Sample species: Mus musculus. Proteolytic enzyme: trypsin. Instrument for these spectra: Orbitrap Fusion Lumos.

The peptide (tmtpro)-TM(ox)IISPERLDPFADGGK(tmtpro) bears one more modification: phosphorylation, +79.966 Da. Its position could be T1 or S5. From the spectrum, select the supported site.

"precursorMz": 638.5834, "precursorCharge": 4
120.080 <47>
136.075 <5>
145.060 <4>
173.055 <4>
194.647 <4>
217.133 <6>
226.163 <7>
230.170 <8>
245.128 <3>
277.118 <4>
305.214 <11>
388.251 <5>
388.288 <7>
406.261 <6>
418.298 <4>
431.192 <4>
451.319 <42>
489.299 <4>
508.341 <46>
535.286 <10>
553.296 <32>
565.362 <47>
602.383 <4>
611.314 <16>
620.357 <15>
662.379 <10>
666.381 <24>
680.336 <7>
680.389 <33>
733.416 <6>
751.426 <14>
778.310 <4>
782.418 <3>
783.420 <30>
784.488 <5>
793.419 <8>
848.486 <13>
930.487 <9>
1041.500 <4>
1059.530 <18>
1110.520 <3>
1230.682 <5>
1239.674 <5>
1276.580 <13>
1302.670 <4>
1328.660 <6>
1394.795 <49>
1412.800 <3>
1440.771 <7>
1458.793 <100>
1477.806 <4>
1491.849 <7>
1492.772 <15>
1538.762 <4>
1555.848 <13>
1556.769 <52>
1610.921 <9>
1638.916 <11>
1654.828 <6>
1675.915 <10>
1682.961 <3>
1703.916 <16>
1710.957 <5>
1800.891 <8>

The peptide is (tmtpro)-TM(ox)IIS(ph)PERLDPFADGGK(tmtpro), with the modification on S5. Agreement with b1 at 406.261, b2 at 553.296 and b3 at 666.381 is found for S5 but not for T1.

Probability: 0.99
Interpreted peaks: 120.080 immonium F, 145.060 internal-DG-CO, 173.055 internal-DG, 217.133 internal-PF-CO, 226.163 y1^2, 245.128 internal-PF, 305.214 intact tag, 406.261 b1, 431.192 internal-DPFA, 451.319 y1, 489.299 b2-CH4SO, 508.341 y2, 535.286 b2-H2O, 553.296 b2, 565.362 y3, 602.383 b3-CH4SO, 611.314 internal-PERLD, 662.379 y4-H2O, 666.381 b3, 680.389 y4, 733.416 y5-H2O, 751.426 y5, 848.486 b5-H3PO4, 1230.682 b8-H3PO4, 1328.660 b8, 1458.793 b10-H3PO4, 1492.772 b10-CH4SO, 1538.762 b10-H2O, 1555.848 b11-H3PO4, 1556.769 b10, 1800.891 b12